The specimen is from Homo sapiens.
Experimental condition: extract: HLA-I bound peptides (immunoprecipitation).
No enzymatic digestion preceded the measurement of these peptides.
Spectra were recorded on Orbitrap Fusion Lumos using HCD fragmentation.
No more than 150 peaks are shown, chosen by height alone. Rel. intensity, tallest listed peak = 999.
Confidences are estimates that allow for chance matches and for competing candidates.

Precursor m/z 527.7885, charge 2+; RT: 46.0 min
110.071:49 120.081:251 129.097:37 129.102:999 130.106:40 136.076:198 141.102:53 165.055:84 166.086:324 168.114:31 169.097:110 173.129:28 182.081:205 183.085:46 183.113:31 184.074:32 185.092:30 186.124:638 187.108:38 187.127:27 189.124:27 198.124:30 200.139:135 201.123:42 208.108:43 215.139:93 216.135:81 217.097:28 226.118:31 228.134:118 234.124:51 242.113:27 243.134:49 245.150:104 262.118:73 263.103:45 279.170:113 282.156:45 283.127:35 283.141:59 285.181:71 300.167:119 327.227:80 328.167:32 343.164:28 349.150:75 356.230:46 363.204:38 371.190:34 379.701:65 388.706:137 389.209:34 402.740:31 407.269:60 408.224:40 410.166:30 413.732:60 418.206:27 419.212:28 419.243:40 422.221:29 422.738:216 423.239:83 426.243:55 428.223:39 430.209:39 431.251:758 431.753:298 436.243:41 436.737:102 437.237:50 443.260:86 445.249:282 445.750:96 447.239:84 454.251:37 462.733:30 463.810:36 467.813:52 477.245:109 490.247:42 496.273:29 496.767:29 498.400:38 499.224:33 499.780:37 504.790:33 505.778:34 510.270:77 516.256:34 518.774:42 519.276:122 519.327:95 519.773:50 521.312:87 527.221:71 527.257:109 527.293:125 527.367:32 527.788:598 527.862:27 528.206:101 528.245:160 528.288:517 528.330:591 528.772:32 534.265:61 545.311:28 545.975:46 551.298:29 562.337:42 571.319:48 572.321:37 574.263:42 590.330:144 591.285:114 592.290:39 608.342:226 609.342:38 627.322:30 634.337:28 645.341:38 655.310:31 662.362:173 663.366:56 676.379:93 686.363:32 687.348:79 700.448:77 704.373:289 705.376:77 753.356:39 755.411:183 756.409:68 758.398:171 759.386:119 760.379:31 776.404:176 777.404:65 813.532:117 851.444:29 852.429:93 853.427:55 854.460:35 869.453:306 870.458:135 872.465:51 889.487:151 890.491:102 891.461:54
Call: GKNFSKNIF [99%]
Modifications: none | Precursor mass error: +1.6 ppm | Explained intensity: 45% | Cleavages seen: 7 of 8 | Protein's organism: Homo sapiens | Precursor neutral mass: 1053.562 Da | Order taken from the database: G1-K2
What each peak is:
120.081	imm F
166.086	y1+
168.114	b2-H2O+
169.097	b2-NH3+
186.124	b2+
187.127	b2+ isotope
198.124	int(SK-H2O)
200.139	int(NI-CO)
216.135	int(SK)
228.134	int(NI)
234.124	int(NF-CO)
262.118	int(NF)
279.170	y2+
282.156	b3-H2O+
283.141	b3-NH3+
300.167	b3+
349.150	int(NFS)
356.230	int(KNI)
363.204	int(FSK)
379.701	b7-H2O++
388.706	b7++
389.209	b7++ isotope
419.243	a4+
430.209	b4-NH3+
436.243	b8-H2O++
436.737	b8-NH3++
437.237	b8-NH3++ isotope
443.260	int(SKNI)
445.249	b8++
445.750	b8++ isotope
447.239	b4+
477.245	int(KNFS)
516.256	b5-H2O+
519.276	parent-NH3++
519.773	parent-NH3++ isotope
521.312	y4+
527.788	parent++
534.265	b5+
590.330	y5-H2O+
608.342	y5+
609.342	y5+ isotope
645.341	b6-NH3+
662.362	b6+
663.366	b6+ isotope
755.411	y6+
756.409	y6+ isotope
758.398	b7-H2O+
759.386	b7-NH3+
776.404	b7+
777.404	b7+ isotope
851.444	y7-H2O+
852.429	y7-NH3+
853.427	y7-NH3+ isotope
869.453	y7+
870.458	y7+ isotope
872.465	b8-NH3+
889.487	b8+
890.491	b8+ isotope